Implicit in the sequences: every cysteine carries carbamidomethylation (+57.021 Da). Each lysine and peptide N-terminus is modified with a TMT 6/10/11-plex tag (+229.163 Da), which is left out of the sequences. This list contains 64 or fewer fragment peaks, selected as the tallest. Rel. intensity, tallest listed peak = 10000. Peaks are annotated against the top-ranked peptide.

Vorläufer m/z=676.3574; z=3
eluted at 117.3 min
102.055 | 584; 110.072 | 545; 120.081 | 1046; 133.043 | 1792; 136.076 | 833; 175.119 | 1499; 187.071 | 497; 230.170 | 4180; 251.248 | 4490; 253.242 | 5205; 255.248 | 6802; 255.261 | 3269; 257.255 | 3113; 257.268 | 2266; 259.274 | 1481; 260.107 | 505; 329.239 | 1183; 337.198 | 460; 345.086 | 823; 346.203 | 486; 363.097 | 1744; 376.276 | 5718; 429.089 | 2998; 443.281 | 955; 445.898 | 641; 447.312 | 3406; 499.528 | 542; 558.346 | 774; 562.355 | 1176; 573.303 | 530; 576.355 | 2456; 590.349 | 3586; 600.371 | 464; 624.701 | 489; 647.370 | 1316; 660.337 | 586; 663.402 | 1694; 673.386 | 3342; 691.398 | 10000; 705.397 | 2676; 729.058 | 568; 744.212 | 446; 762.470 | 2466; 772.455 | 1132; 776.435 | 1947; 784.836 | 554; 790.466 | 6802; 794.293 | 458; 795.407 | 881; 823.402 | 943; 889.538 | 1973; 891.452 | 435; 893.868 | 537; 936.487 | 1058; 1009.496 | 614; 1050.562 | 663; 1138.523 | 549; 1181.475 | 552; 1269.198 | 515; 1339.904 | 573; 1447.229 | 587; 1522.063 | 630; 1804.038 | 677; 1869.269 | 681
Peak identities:
- 102.06: immonium E
- 120.08: immonium F
- 133.04: immonium C(cam)
- 187.07: int. DA
- 230.17: whole tag
- 260.11: int. VC
- 329.24: b_1
- 345.09: int. CSD-H2O
- 363.10: int. CSD
- 376.28: y_1
- 443.28: b_3
- 447.31: y_2
- 558.35: y_3-H2O
- 562.36: a_4
- 576.36: y_3
- 590.35: b_4
- 663.40: a_5
- 673.39: b_5-H2O
- 691.40: b_5
- 705.40: y_4
- 762.47: a_6
- 772.46: b_6-H2O
- 776.44: y_5
- 790.47: b_6
- 889.54: b_7
- 1138.52: y_8
Sequence: VGGFTVVCSDAEEAK (prob. 0.99)
PTMs: only the fixed ones
Calculated monoisotopic mass: 2026.0447 Da
Precursor error: +2.8 ppm
Explained intensity: 56%
Bonds covered: 11 of 14
Protein: Aspartate aminotransferase (A0A3Q2FD41)
Position in protein: 286-300
Organism: Cyprinodon variegatus
Neutral mass: 2026.050 Da

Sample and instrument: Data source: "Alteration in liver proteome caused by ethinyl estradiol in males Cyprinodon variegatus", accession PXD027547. The material is from Cyprinodon variegatus. The sample: run type: fraction series; material: liver; sex: male; TMT mix: 5 ethinyl estradiol 100 ng/L pools and 5 solvent control (DMSO) pools; time: 7 days exposure. Protease: trypsin. Instrument for these spectra: LTQ Orbitrap Elite.